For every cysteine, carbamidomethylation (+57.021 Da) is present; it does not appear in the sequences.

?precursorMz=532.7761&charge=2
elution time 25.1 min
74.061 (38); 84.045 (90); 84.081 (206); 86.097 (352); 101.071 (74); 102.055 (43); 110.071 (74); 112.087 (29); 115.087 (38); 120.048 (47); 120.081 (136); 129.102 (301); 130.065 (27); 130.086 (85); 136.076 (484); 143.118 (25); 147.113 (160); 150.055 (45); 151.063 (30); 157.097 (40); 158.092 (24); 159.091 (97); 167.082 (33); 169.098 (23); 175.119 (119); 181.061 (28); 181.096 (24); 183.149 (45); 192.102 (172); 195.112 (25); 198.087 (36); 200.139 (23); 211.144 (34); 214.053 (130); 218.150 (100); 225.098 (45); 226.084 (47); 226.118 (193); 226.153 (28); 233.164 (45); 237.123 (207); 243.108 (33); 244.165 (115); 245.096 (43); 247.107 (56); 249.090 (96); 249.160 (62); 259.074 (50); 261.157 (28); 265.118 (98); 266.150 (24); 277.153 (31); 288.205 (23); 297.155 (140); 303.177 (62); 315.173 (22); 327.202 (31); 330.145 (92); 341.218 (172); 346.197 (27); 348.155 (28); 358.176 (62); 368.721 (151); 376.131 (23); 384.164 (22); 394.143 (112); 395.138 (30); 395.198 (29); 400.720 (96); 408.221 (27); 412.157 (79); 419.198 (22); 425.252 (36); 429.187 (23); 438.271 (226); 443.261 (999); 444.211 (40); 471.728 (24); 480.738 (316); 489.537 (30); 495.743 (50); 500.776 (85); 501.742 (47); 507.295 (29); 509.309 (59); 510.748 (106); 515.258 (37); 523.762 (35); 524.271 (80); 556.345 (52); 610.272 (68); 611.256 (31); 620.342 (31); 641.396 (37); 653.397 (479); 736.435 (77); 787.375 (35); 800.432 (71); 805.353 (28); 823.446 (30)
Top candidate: YTM[Oxidation]PIPQAK, probability 99%
Modifications: oxidation on M3
Backbone bonds with an ion: 6 of 8
Observed mass: 1063.538 Da
Stretches of unproven order: Y1-T2, P6-Q7
Peaks accounted for:
443.26	y4
136.08	Imm-Y
653.40	y6
86.10	Imm-L/I
129.10	y1-H2O
237.12	a2
84.08	Imm-K-NH3
226.12	PQ internal
147.11	y1
368.72	y7-CH4SO++
297.16	PQA internal
394.14	b3-H2O
218.15	y2
265.12	b2
249.09	TM[Oxidation] internal
400.72	y7++
84.05	Imm-Q-NH3
500.78	precursor-CH4SO++
130.09	y1-NH3
412.16	b3
736.44	y7-CH4SO
101.07	Imm-Q
800.43	y7
247.11	b2-H2O
556.35	y5
183.15	PI-CO internal
245.10	M[Oxidation]P internal
74.06	Imm-T
425.25	y4-H2O
211.14	PI internal
327.20	y6++
507.30	PIPQA internal
348.16	b3-CH4SO
200.14	y2-H2O

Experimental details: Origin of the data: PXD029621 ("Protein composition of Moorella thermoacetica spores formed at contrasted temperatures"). Sample origin: Moorella thermoacetica ATCC 39073. Recorded for this sample: strain: ATCC 39073; material: spores; treatment: sporulation at 55 °C; medium: meat liver agar; extract: total spore protein extract. The proteins had been digested by trypsin. Fragmentation was carried out by HCD, with Exactive Plus as the instrument.